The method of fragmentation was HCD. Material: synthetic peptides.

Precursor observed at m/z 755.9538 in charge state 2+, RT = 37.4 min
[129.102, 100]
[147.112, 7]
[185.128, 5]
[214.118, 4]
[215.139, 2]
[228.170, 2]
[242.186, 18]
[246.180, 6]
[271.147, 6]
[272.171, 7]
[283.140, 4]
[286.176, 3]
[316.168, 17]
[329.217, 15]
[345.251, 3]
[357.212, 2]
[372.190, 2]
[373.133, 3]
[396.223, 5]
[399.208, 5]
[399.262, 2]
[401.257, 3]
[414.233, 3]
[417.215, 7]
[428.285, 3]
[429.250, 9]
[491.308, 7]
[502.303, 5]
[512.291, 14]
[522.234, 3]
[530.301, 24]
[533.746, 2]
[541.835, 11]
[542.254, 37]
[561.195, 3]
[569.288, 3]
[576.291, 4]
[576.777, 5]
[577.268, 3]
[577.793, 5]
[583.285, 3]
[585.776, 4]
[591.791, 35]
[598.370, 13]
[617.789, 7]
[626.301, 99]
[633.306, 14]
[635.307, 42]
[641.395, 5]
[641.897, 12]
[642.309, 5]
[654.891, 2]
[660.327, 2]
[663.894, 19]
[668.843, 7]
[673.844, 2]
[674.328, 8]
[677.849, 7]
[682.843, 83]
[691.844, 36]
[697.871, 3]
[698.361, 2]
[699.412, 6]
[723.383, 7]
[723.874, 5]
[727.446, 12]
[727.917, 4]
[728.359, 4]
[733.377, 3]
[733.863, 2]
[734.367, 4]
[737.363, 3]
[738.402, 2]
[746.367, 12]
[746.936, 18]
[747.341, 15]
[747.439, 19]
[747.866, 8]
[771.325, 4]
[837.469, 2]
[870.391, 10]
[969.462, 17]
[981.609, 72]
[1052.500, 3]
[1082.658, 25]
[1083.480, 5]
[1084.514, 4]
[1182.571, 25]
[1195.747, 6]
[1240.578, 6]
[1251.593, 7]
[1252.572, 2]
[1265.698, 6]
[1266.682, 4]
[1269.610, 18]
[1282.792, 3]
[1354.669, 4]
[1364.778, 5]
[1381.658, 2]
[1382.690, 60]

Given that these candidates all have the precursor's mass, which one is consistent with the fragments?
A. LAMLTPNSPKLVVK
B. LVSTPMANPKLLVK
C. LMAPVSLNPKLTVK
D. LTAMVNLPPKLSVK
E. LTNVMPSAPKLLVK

Answer: A
Counting the matched b and y ions gives 16 for A, 4 for B, 8 for C, 7 for D and 6 for E.

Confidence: 0.99
Peak assignments: 129.102 (y1-H2O) | 147.112 (y1) | 185.128 (b2) | 228.170 (y2-H2O) | 246.180 (y2) | 316.168 (b3) | 345.251 (y3) | 401.257 (a4) | 417.215 (internal-AMLT) | 429.250 (b4) | 491.308 (y9^2+) | 502.303 (a5) | 512.291 (b5-H2O) | 530.301 (b5) | 541.835 (y10^2+) | 598.370 (y11^2+) | 654.891 (y12-H2O^2+) | 663.894 (y12^2+) | 699.412 (y13^2+) | 723.383 (b7-H2O) | 746.936 (precursor-H2O^2+) | 747.439 (precursor-NH3^2+) | 981.609 (y9) | 1082.658 (y10) | 1195.747 (y11) | 1364.778 (b13)